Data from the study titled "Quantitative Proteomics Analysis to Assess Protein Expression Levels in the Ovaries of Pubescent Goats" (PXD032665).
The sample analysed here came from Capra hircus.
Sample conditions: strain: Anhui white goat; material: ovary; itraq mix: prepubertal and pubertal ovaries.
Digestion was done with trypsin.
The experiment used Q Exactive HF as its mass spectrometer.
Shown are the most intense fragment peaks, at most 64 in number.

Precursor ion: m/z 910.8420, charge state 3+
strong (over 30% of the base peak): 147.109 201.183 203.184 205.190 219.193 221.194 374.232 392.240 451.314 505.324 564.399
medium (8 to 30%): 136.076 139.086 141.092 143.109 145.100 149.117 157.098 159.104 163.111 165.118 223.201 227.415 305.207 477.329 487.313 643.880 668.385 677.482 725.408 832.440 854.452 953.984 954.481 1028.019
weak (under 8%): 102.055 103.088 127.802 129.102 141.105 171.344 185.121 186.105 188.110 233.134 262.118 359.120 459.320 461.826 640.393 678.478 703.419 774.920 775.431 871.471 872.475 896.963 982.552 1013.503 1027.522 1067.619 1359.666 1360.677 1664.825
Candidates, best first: {"[iTRAQ8plex]-SIYGEK[iTRAQ8plex]FDDENFILK[iTRAQ8plex]": 0.99}
Modifications: an iTRAQ 8-plex tag on the N-terminus, an iTRAQ 8-plex tag on K6 and an iTRAQ 8-plex tag on K15
Chemical formula: C105[13C]21H196N27[15N]3O36
Calculated monoisotopic mass: 2729.5044 Da
Precursor mass error: -0.1 ppm
Explained intensity: 36%
Bond coverage: 13 of 14
Observed mass: 2729.504 Da
Assigned peaks:
102.055 → imm E
136.076 → imm Y
359.120 → int. DEN
392.240 → b1
451.314 → y1
477.329 → a2
487.313 → b2-H2O
505.324 → b2
564.399 → y2
640.393 → a3
643.880 → b6++
668.385 → b3
677.482 → y3
725.408 → b4
774.920 → b8++
832.440 → b9++
854.452 → b5
896.963 → b10++
953.984 → b11++
954.481 → b11++ isotope
1027.522 → b12++
1028.019 → b12++ isotope
1067.619 → y6